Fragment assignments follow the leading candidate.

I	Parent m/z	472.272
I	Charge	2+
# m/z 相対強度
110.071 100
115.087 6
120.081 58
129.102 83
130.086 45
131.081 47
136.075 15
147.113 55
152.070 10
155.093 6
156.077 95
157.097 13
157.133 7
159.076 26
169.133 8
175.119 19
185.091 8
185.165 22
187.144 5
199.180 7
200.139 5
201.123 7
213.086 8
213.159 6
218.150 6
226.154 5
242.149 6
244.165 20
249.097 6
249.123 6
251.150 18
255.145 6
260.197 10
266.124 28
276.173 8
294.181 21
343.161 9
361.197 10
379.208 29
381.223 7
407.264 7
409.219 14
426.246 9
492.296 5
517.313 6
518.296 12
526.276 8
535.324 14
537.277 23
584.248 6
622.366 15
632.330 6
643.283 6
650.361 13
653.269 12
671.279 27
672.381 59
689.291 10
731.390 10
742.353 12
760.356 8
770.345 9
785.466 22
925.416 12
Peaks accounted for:
147.113 y1
294.181 y2
407.264 y3
535.324 y4
672.381 y5
785.466 y6
159.076 b2
409.219 b4
537.277 b5
650.361 b6
129.102 y1-H2O
130.086 y1-NH3
517.313 y4-H2O
518.296 y4-NH3
131.081 a2
244.165 a3
381.223 a4
622.366 a6
242.149 internal QL
251.150 internal LH
266.124 internal HQ
379.208 internal LHQ
526.276 internal HQLF
110.071 imm H
120.081 imm F
ID: SALHQLFK
Estimated confidence: 0.99
Mods: none; Formula: C44H70N12O11; Calculated monoisotopic mass: 942.5287 Da; Share of listed intensity explained: 62%; Bonds covered: 6 of 7; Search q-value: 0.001; From protein: DNA replication licensing factor MCM3 (LOC118269633, A0A2H1WWS3); Protein positions: 744-751; Species: Spodoptera frugiperda; Observed mass: 942.529 Da

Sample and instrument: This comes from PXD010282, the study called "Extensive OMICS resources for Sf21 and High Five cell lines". The study covers Spodoptera frugiperda and Trichoplusia ni. Experimental condition: strain: Sf21; material: cells; extract: tryptic peptides, high pH reversed-phase prefractionated; method: MaxQuant Andromeda peak list, HCD FTMS. Enzyme used for proteolysis: trypsin. The peak lists were processed by MaxQuant, which moves fragments of known charge to their 1+ m/z.